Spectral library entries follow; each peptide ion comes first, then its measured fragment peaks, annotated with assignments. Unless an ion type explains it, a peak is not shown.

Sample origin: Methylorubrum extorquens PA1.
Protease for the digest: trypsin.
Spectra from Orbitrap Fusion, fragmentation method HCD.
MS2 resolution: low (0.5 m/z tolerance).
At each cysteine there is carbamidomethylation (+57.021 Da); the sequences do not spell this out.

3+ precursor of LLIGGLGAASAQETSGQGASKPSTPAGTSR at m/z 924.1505
1) 199.27	27 "a2 or b4 2+"
2) 227.19	36 "b2"
3) 340.10	8 "b3"
4) 403.29	8 "y4-NH3"
5) 426.24	11 "a5"
6) 454.25	24 "b5"
7) 539.42	16 "a6"
8) 580.42	11 "y12 2+"
9) 588.49	18 "y6"
10) 609.03	11 "y13 2+"
11) 695.43	8 "b8"
12) 701.43	18 "y15 2+"
13) 792.20	15 "y26 3+"
14) 795.88	21 "y17 2+"
15) 849.11	21 "y28 3+"
16) 859.98	15 "y18 2+"
17) 873.62	33 "y9"
18) 874.64	16 "y9 isotope"
19) 885.57	10 "b20 2+"
20) 959.93	30 "y20 2+"
21) 1003.34	100 "y21 2+"
22) 1038.91	73 "y22 2+"
23) 1074.36	40 "y23 2+"
24) 1093.77	17 "y24-H2O 2+"
25) 1102.54	40 "y24 2+"
26) 1159.74	13 "y12"
27) 1187.72	16 "y26 2+"
28) 1216.45	81 "y13 or y27 2+"
29) 1272.82	27 "y28 2+"
30) 1401.68	10 "y15"
ID confidence: 99%